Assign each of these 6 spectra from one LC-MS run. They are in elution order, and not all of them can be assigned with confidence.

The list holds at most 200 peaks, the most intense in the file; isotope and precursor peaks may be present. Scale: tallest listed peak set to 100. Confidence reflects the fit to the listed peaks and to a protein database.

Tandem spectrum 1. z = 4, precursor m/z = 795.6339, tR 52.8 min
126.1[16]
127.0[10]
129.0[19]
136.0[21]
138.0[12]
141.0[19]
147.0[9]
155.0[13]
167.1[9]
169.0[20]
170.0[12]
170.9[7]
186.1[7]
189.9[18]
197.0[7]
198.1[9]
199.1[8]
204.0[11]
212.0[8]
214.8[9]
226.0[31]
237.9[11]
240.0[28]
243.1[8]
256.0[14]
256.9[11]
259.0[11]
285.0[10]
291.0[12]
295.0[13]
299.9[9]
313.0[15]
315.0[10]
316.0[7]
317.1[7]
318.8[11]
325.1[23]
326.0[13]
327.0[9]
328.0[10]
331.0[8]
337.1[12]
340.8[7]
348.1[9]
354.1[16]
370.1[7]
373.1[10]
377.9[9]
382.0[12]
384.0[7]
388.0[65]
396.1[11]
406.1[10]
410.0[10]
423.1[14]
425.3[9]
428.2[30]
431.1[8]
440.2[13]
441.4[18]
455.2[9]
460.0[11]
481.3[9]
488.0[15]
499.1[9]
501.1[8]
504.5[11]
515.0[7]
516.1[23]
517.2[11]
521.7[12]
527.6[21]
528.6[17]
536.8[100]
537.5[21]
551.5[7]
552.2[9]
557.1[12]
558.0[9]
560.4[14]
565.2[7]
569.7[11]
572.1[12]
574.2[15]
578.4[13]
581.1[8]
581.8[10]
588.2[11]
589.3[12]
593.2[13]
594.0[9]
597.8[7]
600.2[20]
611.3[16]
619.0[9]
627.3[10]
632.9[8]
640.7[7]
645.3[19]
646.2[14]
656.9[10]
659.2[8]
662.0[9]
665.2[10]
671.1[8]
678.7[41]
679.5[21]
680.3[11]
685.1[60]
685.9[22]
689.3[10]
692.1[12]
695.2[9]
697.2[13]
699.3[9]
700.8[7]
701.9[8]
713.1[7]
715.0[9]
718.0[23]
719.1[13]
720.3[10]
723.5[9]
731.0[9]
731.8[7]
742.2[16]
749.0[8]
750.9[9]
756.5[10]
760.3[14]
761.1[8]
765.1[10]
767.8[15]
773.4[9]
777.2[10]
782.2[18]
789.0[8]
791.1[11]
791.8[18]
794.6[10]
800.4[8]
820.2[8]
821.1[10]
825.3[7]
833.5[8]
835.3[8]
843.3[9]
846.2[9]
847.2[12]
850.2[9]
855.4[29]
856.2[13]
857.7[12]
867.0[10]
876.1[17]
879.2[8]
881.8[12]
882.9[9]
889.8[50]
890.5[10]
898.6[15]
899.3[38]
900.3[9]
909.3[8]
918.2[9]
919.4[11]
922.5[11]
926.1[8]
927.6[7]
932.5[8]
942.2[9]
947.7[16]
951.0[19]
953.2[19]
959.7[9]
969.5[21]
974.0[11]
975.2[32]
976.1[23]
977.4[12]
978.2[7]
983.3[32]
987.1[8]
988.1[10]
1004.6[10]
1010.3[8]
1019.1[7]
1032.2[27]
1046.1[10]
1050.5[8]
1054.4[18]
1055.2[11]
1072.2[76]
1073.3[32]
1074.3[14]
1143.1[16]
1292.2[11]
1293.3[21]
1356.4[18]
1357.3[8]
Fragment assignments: 147.0 is y1 | 204.0 is y2 | 291.0 is y3 | 388.0 is y4 | 516.1 is y5 | 645.3 is y6 | 760.3 is y7 | 431.1 is y8++ | 918.2 is y9 | 975.2 is y10 | 1072.2 is y11 | 536.8 is y11++ | 406.1 is b3 | 899.3 is b16++ | 947.7 is b17++ | 983.3 is b18++ | 1019.1 is b19++ | 370.1 is y4-H2O | 377.9 is a3 | 761.1 is y7 isotope | 976.1 is y10 isotope | 1073.3 is y11 isotope
Sequence: M[Oxidation]EEGGRDK[Carbamyl]APVQPQQSPAAAPGGTDEKPSGK
Probability: 0.40
Not ruled out: another sequence or form - 0.60
Precursor neutral mass: 3178.506 Da

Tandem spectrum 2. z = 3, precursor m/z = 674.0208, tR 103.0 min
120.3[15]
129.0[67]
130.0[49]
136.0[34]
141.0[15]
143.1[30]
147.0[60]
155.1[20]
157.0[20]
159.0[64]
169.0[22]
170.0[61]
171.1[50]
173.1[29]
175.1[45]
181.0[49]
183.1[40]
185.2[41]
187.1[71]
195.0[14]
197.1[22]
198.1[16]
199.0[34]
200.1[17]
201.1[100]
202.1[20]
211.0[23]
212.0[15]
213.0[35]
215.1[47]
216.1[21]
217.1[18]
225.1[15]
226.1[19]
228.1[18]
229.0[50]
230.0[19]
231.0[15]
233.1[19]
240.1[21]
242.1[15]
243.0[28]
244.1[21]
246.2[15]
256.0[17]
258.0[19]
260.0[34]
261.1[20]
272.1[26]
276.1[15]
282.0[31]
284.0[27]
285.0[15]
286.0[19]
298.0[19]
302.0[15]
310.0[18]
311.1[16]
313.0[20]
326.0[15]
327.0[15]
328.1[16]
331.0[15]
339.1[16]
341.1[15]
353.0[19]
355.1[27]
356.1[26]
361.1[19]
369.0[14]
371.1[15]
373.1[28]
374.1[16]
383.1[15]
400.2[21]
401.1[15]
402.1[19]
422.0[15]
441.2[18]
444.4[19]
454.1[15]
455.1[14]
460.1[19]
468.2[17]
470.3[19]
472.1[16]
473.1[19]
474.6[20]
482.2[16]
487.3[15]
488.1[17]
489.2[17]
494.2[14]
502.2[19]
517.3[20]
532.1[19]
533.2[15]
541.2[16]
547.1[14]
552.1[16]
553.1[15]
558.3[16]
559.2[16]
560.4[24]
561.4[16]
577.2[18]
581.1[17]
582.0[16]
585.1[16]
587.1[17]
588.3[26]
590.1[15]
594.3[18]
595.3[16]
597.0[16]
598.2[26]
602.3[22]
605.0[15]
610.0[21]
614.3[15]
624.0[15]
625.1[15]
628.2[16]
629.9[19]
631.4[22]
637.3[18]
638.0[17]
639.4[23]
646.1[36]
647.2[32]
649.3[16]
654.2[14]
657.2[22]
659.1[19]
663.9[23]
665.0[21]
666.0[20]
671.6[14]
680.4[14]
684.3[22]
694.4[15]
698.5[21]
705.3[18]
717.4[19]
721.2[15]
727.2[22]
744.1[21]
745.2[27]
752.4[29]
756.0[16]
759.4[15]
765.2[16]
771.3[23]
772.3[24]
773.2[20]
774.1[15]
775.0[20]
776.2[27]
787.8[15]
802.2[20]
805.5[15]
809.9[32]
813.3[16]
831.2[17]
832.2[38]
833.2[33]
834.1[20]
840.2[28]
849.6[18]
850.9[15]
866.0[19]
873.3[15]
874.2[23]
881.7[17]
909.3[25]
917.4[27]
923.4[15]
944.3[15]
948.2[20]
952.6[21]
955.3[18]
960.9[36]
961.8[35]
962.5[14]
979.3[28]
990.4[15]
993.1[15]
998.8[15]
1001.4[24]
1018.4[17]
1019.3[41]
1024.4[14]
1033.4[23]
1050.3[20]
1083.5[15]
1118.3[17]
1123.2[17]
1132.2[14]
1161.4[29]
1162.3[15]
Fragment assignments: 489.2 is y4 | 560.4 is y5 | 631.4 is y6 | 752.4 is y17++ | 361.1 is b4 | 517.3 is b6 | 809.9 is b20++
Sequence: M[Oxidation]AAAGVTAKAGGGTSAAAASLIR[Deamidated]
Probability: 0.75
Not ruled out: another sequence or form - 0.25
Precursor neutral mass: 2019.041 Da

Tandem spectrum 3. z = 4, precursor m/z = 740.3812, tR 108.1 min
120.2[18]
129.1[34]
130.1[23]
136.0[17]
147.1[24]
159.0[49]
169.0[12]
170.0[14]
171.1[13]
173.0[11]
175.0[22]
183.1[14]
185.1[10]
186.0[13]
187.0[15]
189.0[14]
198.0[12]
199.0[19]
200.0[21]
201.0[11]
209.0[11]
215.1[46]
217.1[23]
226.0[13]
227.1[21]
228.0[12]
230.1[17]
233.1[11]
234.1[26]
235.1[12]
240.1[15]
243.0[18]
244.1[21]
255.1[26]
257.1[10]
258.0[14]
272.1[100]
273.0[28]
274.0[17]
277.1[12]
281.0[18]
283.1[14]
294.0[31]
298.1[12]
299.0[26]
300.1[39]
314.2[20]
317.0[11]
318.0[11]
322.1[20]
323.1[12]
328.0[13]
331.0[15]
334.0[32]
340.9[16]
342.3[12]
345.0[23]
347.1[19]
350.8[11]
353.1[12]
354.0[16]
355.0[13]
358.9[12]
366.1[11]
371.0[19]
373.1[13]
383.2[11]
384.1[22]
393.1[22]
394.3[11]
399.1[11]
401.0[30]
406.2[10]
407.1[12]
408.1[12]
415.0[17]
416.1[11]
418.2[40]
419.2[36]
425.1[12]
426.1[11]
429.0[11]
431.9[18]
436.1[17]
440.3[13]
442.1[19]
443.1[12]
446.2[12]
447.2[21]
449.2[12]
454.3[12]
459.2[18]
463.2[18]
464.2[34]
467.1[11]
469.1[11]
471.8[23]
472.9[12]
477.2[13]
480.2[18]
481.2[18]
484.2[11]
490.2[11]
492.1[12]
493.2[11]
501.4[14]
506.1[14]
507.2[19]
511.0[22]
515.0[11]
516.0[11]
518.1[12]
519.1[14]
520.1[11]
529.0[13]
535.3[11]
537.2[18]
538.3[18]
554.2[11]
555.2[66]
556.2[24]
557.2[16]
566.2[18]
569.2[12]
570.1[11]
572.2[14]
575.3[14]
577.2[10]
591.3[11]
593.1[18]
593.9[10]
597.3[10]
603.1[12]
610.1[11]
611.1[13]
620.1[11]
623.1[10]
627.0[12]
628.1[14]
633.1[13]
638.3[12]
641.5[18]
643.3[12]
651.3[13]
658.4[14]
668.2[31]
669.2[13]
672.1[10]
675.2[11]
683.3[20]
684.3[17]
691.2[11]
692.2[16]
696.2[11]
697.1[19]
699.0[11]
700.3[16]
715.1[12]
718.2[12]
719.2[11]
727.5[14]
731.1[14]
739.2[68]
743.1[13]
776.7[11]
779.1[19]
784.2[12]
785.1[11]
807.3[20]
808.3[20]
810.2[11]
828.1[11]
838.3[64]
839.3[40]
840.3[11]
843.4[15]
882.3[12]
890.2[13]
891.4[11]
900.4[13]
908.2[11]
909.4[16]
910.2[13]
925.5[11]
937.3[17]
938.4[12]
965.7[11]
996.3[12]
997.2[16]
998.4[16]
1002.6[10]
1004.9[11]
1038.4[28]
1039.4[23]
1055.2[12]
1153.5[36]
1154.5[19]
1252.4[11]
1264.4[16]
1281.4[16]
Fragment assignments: 147.1 is y1 | 234.1 is y2 | 347.1 is y3 | 418.2 is y4 | 555.2 is y5 | 668.2 is y6 | 838.3 is y8 | 937.3 is y9 | 1038.4 is y10 | 1153.5 is y11 | 300.1 is b2 | 401.0 is b3 | 572.2 is b4 | 700.3 is b5 | 129.1 is y1-H2O | 272.1 is a2 | 159.0 is imm. W | 556.2 is y5 isotope | 669.2 is y6 isotope | 938.4 is y9 isotope | 1039.4 is y10 isotope | 1154.5 is y11 isotope
Sequence: WITK[Carbamyl]QQNAQGGFSSTQDTVVALHALSK
Probability: 0.85
Not ruled out: another sequence or form - 0.15
Precursor neutral mass: 2957.496 Da

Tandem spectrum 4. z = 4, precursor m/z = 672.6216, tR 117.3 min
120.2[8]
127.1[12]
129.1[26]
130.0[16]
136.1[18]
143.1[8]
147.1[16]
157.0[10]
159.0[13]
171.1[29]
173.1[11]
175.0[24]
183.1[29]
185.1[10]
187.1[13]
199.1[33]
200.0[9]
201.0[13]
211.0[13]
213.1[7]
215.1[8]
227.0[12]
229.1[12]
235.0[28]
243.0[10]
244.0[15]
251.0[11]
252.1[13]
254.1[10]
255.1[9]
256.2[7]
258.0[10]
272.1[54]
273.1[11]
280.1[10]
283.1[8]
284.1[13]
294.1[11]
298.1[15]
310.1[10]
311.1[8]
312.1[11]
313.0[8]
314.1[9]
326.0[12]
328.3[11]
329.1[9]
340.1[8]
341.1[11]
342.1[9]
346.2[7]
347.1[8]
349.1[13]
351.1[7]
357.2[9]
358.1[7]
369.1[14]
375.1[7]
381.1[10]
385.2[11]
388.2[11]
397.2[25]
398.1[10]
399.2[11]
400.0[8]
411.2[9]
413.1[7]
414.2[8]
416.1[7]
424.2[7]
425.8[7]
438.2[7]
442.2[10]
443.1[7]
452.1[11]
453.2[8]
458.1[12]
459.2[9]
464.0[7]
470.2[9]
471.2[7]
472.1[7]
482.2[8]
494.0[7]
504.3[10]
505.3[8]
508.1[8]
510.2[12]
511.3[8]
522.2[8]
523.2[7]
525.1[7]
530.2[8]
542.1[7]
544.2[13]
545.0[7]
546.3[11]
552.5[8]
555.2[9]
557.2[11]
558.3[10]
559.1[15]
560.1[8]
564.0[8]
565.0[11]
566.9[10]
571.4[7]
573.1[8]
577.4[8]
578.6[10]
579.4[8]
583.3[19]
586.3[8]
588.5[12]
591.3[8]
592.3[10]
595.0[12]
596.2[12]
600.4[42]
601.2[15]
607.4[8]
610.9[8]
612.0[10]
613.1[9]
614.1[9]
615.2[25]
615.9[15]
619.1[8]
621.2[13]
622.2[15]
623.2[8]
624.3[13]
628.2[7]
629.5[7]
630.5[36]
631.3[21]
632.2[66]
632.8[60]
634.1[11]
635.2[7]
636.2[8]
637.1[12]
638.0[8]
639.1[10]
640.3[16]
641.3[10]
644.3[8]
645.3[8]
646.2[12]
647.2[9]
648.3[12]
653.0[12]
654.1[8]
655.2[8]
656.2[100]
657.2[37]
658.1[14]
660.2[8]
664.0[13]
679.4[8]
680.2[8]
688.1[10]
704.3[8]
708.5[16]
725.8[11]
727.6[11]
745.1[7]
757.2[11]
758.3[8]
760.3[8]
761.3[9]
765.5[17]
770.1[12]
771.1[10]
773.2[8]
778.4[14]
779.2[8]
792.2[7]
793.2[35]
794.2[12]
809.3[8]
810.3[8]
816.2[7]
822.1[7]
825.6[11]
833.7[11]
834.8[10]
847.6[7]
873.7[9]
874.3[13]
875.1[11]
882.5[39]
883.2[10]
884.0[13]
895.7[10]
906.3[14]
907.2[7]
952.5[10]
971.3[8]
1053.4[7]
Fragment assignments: 175.0 is y1 | 272.1 is y2 | 458.1 is y4 | 559.1 is y5 | 656.2 is y6 | 793.2 is y7 | 906.3 is y8 | 708.5 is y13++ | 765.5 is y14++ | 882.5 is y16++ | 199.1 is b2 | 312.1 is b3 | 399.2 is b4 | 470.2 is b5 | 583.3 is b6 | 640.3 is b7 | 778.4 is b15++ | 657.2 is y6 isotope | 794.2 is y7 isotope | 907.2 is y8 isotope
Sequence: TPLSALGLK[Carbamyl]PHNPADILLHPTGEPR
Probability: 0.85
Not ruled out: another sequence or form - 0.15
Precursor neutral mass: 2686.457 Da

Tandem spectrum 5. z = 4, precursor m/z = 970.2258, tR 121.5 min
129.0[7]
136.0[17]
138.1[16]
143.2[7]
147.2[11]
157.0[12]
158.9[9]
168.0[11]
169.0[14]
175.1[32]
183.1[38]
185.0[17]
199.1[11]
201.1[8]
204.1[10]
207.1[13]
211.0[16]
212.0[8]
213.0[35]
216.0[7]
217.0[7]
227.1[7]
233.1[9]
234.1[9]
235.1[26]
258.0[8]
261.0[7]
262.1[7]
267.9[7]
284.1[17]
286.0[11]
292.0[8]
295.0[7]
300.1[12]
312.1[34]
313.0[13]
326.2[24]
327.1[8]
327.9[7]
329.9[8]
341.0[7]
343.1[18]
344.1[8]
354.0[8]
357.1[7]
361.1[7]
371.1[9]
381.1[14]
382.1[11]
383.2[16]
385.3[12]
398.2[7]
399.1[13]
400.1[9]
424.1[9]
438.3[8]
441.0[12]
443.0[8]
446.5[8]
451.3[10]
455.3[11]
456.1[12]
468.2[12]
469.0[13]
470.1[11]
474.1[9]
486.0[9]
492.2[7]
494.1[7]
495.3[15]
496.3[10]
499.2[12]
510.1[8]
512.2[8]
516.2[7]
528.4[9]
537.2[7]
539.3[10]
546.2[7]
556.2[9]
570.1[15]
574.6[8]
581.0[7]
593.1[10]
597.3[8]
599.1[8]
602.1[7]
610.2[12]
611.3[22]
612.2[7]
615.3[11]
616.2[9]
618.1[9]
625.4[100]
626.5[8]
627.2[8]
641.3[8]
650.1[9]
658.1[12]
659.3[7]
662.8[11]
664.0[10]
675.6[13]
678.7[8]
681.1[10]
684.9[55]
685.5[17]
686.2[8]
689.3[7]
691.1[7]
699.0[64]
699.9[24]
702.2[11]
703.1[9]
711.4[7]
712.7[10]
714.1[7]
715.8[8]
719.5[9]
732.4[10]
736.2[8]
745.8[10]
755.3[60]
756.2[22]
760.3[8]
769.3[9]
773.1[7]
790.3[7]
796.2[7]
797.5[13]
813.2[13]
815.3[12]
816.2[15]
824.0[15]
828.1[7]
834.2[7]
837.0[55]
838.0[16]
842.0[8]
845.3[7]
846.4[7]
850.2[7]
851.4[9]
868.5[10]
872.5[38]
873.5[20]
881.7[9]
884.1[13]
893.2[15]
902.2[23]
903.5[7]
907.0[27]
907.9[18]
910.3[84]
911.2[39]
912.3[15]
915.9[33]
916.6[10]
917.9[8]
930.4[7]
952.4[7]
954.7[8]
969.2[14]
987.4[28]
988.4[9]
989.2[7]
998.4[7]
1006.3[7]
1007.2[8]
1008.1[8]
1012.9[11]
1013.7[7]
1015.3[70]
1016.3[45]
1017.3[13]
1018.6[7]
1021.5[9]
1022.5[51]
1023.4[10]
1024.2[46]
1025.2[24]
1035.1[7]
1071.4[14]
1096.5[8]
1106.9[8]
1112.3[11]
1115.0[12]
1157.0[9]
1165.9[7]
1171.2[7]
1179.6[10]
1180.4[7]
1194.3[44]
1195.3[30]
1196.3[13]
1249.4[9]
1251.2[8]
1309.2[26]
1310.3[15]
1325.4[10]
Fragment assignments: 175.1 is y1 | 312.1 is y2 | 441.0 is y3 | 570.1 is y4 | 813.2 is y6 | 910.3 is y7 | 1024.2 is y8 | 1194.3 is y10 | 1309.2 is y11 | 343.1 is b3 | 702.2 is b6 | 815.3 is b7 | 902.2 is b8 | 1015.3 is b9 | 1112.3 is b10 | 1249.4 is b11 | 625.4 is b11++ | 755.3 is b13++ | 837.0 is b14++ | 872.5 is b15++ | 915.9 is b16++ | 1071.4 is b19++ | 1115.0 is b20++ | 1179.6 is b21++ | 295.0 is y2-NH3 | 796.2 is y6-NH3 | 1006.3 is y8-H2O | 998.4 is b9-NH3 | 158.9 is a2 | 699.0 is y5 or b12++ | 1022.5 is b18++ or b28+++ | 136.0 is imm. Y | 911.2 is y7 isotope | 1016.3 is b9 isotope | 1025.2 is y8 isotope | 1195.3 is y10 isotope | 1310.3 is y11 isotope
Sequence: EGRPVYISLPHFLYASPDVSEPIDGLNPNEEEHR with an M+1 precursor
Probability: 0.75
Not ruled out: EGRPVYISLPHFLYASPDVSEPIDGLNPN[Deamidated]EEEHR - 0.05; EGRPVYISLPHFLYASPDVSEPIDGLN[Deamidated]PNEEEHR - 0.05; another sequence or form - 0.15
Precursor neutral mass: 3876.874 Da (M+1 peak)

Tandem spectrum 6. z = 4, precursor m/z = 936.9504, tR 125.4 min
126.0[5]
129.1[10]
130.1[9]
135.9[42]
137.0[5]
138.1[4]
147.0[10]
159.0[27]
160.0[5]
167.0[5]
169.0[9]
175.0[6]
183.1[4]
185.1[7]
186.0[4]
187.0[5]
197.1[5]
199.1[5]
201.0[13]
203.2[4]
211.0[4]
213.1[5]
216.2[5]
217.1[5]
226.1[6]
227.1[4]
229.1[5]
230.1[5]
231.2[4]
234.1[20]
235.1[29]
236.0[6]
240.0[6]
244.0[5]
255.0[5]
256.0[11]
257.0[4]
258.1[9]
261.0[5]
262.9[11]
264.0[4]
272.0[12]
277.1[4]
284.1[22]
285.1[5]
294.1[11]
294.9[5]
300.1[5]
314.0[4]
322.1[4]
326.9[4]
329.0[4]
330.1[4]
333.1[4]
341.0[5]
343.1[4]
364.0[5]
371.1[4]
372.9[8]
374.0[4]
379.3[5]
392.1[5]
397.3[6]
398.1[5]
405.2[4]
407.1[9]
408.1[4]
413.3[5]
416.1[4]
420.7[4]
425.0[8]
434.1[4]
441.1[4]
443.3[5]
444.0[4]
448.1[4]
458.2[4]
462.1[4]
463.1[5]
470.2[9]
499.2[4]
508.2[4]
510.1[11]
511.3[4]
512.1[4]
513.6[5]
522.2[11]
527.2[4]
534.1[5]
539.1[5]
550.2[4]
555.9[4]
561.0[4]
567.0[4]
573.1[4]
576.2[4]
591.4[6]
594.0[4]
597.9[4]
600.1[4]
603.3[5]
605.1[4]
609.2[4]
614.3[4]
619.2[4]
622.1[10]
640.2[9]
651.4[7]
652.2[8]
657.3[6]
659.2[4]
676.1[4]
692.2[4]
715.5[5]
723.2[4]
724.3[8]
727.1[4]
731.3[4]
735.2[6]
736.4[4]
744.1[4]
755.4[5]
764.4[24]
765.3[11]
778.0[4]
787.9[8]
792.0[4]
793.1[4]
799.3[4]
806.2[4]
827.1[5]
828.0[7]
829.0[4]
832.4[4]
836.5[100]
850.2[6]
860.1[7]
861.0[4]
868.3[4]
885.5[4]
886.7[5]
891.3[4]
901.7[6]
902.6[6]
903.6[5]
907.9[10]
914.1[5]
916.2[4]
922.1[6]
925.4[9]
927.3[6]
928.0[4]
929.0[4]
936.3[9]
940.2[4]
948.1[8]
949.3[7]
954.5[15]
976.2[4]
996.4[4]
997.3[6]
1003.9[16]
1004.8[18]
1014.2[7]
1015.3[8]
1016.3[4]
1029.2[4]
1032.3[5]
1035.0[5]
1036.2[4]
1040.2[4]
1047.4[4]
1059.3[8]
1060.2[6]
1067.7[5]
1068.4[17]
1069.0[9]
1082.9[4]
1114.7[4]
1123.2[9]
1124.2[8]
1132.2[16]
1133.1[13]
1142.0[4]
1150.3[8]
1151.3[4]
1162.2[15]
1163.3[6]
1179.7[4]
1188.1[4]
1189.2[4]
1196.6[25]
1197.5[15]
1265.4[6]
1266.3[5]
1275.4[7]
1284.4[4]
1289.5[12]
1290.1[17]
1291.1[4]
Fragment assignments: 175.0 is y1 | 272.0 is y2 | 925.4 is y9 | 764.4 is y14++ | 1003.9 is y18++ | 1068.4 is y19++ | 1132.2 is y20++ | 1196.6 is y21++ | 1289.5 is y22++ | 954.5 is y24+++ | 262.9 is b2 | 392.1 is b3 | 1123.2 is y20-H2O++ | 235.1 is a2 | 135.9 is imm. Y | 159.0 is imm. W
Sequence: YVEAAWYPWWEQQGFFKPEYGRPNVSAANPR with an M+1 precursor
Probability: 0.85
Not ruled out: another sequence or form - 0.15
Precursor neutral mass: 3743.772 Da (M+1 peak)

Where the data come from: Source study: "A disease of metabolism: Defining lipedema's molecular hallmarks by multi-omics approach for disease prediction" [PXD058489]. Species of origin: Homo sapiens. Conditions of this sample: run type: fraction series; material: subcutaneous adipose tissue; fraction: gel slice 1. Protein cleavage by trypsin. Measurements were performed with Orbitrap Fusion Lumos as the instrument. Fragment m/z values are accurate only to about 0.5.